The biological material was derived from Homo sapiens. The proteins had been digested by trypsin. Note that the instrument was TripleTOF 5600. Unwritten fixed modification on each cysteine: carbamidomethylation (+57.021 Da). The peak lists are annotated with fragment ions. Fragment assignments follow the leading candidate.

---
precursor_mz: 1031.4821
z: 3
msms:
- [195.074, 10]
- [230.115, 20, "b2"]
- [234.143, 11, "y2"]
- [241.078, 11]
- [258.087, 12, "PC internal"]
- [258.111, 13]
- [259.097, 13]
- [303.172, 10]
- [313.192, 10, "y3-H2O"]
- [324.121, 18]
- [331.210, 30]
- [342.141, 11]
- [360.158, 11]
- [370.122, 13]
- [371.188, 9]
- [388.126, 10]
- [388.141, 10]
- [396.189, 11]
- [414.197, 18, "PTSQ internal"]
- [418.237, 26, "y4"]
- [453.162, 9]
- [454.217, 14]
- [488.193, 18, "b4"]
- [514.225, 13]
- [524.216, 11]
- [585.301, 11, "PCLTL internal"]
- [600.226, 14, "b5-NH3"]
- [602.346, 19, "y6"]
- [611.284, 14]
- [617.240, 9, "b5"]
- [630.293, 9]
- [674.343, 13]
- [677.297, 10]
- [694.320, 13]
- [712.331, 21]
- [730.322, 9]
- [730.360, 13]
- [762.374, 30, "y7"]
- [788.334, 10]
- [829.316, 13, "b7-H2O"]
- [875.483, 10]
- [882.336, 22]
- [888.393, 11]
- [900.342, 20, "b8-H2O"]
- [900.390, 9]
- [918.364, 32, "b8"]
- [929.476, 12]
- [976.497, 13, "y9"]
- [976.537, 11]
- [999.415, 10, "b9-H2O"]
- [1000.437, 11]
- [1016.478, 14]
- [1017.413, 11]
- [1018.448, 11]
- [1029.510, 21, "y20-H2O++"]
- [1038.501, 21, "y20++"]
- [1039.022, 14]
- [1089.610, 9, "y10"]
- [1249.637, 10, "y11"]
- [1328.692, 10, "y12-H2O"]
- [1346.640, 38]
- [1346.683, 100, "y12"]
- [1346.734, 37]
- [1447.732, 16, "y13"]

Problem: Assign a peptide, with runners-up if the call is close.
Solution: TQEEEETAVPTSQGTGTPCLTLCLASPSK [secure]

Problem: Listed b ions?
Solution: b2, b4, b5 and b8.

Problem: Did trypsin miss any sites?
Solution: The peptide contains none.

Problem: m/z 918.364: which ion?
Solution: m/z 918.364: b8, the first 8 residues (TQEEEETA), charge 1+.